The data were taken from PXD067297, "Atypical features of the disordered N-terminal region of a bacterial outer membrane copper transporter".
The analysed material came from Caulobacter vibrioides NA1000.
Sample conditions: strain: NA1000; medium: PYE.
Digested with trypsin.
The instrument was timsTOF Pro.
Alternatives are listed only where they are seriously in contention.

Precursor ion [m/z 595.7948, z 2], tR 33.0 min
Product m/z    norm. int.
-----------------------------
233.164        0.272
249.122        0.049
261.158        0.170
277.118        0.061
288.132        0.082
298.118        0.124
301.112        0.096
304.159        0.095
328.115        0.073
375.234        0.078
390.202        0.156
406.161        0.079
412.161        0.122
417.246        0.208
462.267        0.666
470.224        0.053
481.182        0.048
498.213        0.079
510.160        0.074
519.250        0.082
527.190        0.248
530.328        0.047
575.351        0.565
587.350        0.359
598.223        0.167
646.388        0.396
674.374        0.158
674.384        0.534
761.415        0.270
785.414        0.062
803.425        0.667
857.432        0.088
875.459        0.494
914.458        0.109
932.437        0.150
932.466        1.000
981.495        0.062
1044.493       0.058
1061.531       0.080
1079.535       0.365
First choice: EWNDAISSIR (99%)
Formula: C51H79N15O18 | Theoretical neutral mass: 1189.5728 Da | Precursor error: +1.9 ppm | Backbone bonds with an ion: 7 of 9 | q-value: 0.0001 | Protein match: Beta/gamma crystallin family protein (CCNA_01076, A0A0H3C6F3) | Location: 191-200 | Protein's organism: Caulobacter vibrioides | Stretches of unproven order: S8-R10
Matched peaks: 462.27 y4, 575.35 y5, 875.46 y8, 646.39 y6, 761.42 y7, 527.19 b4-H2O, 598.22 b5-H2O, 298.12 b2-H2O, 412.16 b3-H2O, 301.11 int. NDA, 288.13 a2, 1061.53 y9, 375.23 y3